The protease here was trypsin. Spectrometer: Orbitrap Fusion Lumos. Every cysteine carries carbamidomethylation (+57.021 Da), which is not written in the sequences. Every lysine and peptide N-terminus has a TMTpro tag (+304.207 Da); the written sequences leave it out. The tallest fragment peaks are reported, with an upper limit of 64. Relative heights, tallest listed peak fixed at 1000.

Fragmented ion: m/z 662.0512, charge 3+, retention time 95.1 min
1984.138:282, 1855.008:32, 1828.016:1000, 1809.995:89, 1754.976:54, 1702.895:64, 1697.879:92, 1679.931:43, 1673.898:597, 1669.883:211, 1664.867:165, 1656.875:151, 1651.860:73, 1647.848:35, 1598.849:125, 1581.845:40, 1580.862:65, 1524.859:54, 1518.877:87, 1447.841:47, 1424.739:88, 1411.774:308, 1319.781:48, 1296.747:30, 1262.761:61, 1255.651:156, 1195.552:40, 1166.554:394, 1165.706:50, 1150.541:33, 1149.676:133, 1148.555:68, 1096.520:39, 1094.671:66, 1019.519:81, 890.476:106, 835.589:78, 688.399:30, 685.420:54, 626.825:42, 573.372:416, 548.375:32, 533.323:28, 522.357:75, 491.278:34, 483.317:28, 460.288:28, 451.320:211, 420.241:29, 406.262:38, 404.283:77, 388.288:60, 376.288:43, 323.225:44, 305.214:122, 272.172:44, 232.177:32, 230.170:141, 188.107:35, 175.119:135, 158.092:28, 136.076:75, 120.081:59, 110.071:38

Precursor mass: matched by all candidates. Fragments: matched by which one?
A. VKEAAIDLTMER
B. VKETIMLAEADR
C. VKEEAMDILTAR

C (VKEEAMDILTAR).

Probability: 99%
Ion assignments:
158.092: y1-17
175.119: y1
305.214: intact tag
376.288: a1
404.283: b1
460.288: y4
483.317: b3^2
573.372: y5
688.399: y6
890.476: y8
1019.519: y9
1094.671: b4
1148.555: y10
1165.706: b5
1296.747: b6
1411.774: b7
1524.859: b8
1580.862: y11
1984.138: p